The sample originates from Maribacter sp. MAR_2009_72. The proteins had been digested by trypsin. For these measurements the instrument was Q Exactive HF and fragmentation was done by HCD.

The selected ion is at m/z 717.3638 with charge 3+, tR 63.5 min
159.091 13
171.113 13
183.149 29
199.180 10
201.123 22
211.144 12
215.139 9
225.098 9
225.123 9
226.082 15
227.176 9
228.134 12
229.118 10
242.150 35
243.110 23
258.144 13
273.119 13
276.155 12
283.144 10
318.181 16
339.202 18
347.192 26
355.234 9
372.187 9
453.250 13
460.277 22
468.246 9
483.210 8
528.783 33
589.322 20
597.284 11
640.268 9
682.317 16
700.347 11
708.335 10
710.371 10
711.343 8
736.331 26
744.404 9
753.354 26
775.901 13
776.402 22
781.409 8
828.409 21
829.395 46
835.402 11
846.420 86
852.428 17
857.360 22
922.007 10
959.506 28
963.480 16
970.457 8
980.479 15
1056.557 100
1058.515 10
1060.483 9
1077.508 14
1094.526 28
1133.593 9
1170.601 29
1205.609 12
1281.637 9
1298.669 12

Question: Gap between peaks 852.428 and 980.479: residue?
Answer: The gap is 128.051, which matches glutamine (Q), residue mass 128.059.

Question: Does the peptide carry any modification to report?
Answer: Nope.

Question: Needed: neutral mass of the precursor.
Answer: 2149.070 Da, from (m/z − 1.00728) × 3.

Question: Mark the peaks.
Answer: {"y2": 276.155, "y3": 347.192, "y4": 460.277, "y5": 589.322, "y7": 846.420, "y8": 959.506, "y9": 1056.557, "y9++": 528.783, "y10": 1170.601, "y11": 1298.669, "b2": 171.113, "b3": 318.181, "b6": 682.317, "b7": 753.354, "b8": 852.428, "b9": 980.479, "b10": 1094.526, "y2-H2O": 258.144, "y6-H2O": 700.347, "y7-H2O": 828.409, "y7-NH3": 829.395, "y11-NH3": 1281.637, "b7-NH3": 736.331, "b8-NH3": 835.402, "b10-NH3": 1077.508, "internal-PL-CO": 183.149, "internal-PL": 211.144, "internal-VQ": 228.134, "internal-LQ": 242.150, "internal-QN": 243.110, "internal-SNA": 273.119, "internal-PLQ": 339.202, "internal-SNAV": 372.187, "internal-PLQE": 468.246, "internal-PLQEE": 597.284, "internal-PLQEEL": 710.371}

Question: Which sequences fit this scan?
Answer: IGFYSNAVQNPLQEELAEK
Posterior probability: 99%
Next best: none in contention

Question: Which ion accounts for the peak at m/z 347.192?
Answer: Peak m/z 347.192 -> y3: the last 3 residues (AEK), charge 1+.

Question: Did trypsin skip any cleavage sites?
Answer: No missed cleavages.

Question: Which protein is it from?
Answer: Aspartate aminotransferase family protein (CJ263_10520, A0A223V701, Maribacter cobaltidurans), residues 60 to 78.